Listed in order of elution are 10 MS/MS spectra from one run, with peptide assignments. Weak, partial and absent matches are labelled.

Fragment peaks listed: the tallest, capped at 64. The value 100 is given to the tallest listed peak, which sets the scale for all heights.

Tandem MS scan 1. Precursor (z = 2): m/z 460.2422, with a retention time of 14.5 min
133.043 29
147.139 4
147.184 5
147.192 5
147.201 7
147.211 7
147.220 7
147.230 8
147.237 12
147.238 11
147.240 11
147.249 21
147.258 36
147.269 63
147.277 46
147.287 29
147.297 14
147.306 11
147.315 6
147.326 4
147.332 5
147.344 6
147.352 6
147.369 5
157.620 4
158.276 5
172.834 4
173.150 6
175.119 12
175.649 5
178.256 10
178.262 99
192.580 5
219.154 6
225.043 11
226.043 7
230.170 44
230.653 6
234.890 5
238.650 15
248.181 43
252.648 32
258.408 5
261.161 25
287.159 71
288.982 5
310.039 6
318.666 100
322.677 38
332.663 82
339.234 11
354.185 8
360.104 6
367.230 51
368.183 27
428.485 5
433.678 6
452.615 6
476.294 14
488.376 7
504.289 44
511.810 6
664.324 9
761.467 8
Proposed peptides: unassigned

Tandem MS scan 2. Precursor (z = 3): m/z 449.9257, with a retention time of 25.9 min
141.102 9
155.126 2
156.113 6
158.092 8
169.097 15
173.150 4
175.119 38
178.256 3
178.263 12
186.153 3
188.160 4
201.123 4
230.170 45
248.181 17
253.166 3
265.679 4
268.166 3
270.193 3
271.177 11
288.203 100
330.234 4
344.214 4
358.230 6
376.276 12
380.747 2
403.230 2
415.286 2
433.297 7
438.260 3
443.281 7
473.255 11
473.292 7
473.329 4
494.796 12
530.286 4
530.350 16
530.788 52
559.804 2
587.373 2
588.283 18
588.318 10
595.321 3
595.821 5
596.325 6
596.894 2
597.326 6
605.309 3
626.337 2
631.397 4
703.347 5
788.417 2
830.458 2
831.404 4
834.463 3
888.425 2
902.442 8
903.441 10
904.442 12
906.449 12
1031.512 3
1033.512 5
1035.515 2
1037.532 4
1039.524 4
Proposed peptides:
1) [TMT6plex]-QDDK[TMT6plex]DLR (confidence 95%)
Marked peaks: 158.092 y1-NH3 | 175.119 y1 | 230.170 tag ion | 270.193 y2-H2O | 271.177 y2-NH3 | 288.203 y2 | 330.234 a1 | 358.230 b1 | 380.747 y4(2+) | 403.230 y3 | 438.260 y5(2+) | 473.255 b2 | 473.292 DK[TMT6plex] internal | 530.788 b5(2+) | 588.283 b3 | 588.318 DDK[TMT6plex] internal | 703.347 DDK[TMT6plex]D internal

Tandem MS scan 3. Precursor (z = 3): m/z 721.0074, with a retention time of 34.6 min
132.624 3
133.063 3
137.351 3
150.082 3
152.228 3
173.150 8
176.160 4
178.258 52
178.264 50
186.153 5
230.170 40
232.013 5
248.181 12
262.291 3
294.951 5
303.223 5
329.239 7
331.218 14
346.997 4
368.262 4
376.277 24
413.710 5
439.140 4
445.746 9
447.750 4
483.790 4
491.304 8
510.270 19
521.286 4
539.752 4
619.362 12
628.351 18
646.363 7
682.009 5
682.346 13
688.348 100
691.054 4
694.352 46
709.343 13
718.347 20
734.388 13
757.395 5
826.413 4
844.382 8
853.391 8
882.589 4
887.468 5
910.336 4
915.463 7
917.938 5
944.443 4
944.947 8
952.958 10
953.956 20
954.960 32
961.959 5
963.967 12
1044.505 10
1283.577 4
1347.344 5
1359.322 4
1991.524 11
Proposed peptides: no confident match

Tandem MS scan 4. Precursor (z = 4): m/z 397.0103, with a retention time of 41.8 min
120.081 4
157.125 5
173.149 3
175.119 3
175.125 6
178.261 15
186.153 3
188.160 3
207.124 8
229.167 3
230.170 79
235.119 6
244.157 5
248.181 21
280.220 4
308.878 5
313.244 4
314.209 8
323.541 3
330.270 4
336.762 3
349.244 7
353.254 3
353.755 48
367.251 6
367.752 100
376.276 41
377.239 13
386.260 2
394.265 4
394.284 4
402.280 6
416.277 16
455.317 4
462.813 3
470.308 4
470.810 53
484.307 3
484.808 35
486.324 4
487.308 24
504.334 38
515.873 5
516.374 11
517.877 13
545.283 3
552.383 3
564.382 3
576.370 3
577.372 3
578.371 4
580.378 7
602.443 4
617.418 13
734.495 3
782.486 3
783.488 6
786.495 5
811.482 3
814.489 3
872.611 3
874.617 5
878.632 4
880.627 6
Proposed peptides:
1) [TMT6plex]-FK[TMT6plex]PHLQK[TMT6plex] (confidence 90%)
Marked peaks: 120.081 immonium F | 207.124 PH-CO internal | 230.170 tag ion | 235.119 PH internal | 244.157 y2-NH3(2+) | 323.541 b4(3+) | 349.244 a1 | 367.752 b2(2+) | 376.276 y1 | 377.239 b1 | 416.277 b3(2+) | 455.317 K[TMT6plex]P internal | 484.808 b4(2+) | 486.324 y2-H2O | 487.308 y2-NH3 | 504.334 y2 | 617.418 y3 | 734.495 b2

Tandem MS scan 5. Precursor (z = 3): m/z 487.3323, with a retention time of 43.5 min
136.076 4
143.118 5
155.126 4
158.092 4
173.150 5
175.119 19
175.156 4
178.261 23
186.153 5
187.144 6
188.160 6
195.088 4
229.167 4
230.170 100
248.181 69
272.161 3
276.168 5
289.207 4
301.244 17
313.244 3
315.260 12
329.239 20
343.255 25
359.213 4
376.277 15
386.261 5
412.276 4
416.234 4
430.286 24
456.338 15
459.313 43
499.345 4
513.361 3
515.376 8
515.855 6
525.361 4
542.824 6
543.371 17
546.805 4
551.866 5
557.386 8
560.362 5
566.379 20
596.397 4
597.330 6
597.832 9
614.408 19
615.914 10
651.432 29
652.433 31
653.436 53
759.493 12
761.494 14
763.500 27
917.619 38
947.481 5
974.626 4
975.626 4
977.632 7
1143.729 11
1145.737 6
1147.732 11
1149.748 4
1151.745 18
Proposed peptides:
1) [TMT6plex]-VTIPSK[TMT6plex]K[TMT6plex] (confidence 55%)
Marked peaks: 230.170 tag ion | 301.244 a1 | 329.239 b1 | 376.277 y1 | 412.276 b2-H2O | 430.286 b2 | 459.313 y4(2+) | 515.376 a3 | 515.855 y5(2+) | 525.361 b3-H2O | 543.371 b3 | 566.379 y6(2+) | 917.619 y4

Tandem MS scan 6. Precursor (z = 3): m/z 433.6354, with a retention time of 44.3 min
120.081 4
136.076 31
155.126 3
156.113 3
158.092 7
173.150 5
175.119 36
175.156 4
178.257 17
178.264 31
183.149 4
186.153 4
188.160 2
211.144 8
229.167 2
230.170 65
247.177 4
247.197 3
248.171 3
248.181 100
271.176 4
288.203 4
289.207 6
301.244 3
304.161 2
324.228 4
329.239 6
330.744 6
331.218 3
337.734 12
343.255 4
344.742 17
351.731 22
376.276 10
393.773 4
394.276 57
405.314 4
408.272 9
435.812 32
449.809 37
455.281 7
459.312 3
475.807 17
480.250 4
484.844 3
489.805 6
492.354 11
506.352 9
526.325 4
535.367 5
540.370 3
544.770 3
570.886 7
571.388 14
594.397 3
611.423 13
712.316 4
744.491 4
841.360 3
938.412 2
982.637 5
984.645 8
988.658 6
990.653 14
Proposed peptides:
1) [TMT6plex]-TK[TMT6plex]PLIIR (confidence 80%)
Marked peaks: 158.092 y1-NH3 | 175.119 y1 | 230.170 tag ion | 271.176 y2-NH3 | 288.203 y2 | 331.218 b1 | 344.742 b2(2+) | 449.809 b4(2+) | 484.844 y6(2+) | 506.352 b5(2+) | 594.397 y5-NH3 | 611.423 y5

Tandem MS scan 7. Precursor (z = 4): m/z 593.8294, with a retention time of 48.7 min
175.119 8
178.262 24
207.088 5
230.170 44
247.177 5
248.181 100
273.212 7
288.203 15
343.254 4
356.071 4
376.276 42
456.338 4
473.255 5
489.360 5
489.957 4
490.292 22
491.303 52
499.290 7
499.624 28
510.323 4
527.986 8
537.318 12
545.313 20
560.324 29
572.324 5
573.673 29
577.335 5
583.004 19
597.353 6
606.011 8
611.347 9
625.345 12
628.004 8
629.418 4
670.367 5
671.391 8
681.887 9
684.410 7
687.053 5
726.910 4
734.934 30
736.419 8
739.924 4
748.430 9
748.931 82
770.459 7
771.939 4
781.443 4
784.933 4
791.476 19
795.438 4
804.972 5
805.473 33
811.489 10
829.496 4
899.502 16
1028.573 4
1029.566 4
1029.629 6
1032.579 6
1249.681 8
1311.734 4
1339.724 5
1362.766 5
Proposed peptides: no reliable match

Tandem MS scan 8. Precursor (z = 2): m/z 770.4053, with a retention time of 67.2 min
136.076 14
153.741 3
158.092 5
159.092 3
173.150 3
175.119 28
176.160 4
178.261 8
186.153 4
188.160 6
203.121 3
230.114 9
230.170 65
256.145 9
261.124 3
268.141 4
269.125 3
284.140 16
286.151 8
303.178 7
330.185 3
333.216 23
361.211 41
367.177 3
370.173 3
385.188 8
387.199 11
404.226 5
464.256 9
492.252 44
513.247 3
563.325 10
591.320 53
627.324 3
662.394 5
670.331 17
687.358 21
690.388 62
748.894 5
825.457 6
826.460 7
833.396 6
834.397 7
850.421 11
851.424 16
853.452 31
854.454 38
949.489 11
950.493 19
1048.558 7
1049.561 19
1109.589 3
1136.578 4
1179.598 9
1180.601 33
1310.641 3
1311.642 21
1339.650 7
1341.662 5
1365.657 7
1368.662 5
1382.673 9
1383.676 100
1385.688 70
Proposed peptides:
1) [TMT6plex]-MMVVYPWTQR (confidence 99%)
Marked peaks: 136.076 immonium Y | 158.092 y1-NH3 | 159.092 immonium W | 175.119 y1 | 230.114 TQ internal | 230.170 tag ion | 256.145 PW-CO internal | 261.124 YP internal | 284.140 PW internal | 286.151 y2-NH3 | 303.178 y2 | 330.185 MVV internal | 333.216 a1 | 361.211 b1 | 367.177 PWT-H2O internal | 385.188 PWT internal | 387.199 y3-NH3 | 404.226 y3 | 464.256 a2 | 492.252 b2 | 513.247 PWTQ internal | 563.325 a3 | 591.320 b3 | 662.394 a4 | 670.331 y5-NH3 | 687.358 y5 | 690.388 b4 | 825.457 a5 | 833.396 y6-NH3 | 850.421 y6 | 853.452 b5 | 949.489 y7 | 1048.558 y8 | 1136.578 b7 | 1179.598 y9

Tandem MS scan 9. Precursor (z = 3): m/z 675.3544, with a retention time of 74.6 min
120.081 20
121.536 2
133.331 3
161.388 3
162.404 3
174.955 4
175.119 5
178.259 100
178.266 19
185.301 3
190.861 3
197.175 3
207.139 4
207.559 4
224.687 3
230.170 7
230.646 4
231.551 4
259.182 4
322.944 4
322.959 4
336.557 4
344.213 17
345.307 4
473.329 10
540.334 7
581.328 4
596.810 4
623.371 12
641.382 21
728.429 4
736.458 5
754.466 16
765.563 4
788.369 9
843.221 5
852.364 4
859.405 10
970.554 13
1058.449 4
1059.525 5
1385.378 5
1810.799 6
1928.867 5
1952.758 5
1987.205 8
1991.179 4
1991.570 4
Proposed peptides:
1) [TMT6plex]-NPVTIFSLATNEM[Oxidation]WR (confidence 90%)
Marked peaks: 120.081 immonium F | 175.119 y1 | 230.170 tag ion | 344.213 b1 | 540.334 b3 | 623.371 b4-H2O | 641.382 b4 | 736.458 b5-H2O | 754.466 b5 | 788.369 y6-CH4SO | 852.364 y6 | 859.405 y7-CH4SO | 970.554 b7-H2O | 1059.525 y9-CH4SO

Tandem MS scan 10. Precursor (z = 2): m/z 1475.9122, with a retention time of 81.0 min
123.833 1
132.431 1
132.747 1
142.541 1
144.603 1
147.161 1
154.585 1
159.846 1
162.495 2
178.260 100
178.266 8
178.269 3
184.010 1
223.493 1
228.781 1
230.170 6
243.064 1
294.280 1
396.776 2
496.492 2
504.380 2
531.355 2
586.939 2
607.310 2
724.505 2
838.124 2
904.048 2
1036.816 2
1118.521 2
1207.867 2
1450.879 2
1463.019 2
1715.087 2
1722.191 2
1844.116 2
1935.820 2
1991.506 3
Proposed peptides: no confident match

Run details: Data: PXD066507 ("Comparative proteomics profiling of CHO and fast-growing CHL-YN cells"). The sample material stems from Cricetulus griseus. Conditions of this sample: tmt channels: CHO-K1-IgG cells, CHL-YN-IgG cells, lung tissue (triplicates); fraction: 23. Protease: trypsin. The fragmentation method was HCD, and the measurements were made on Orbitrap Fusion Lumos.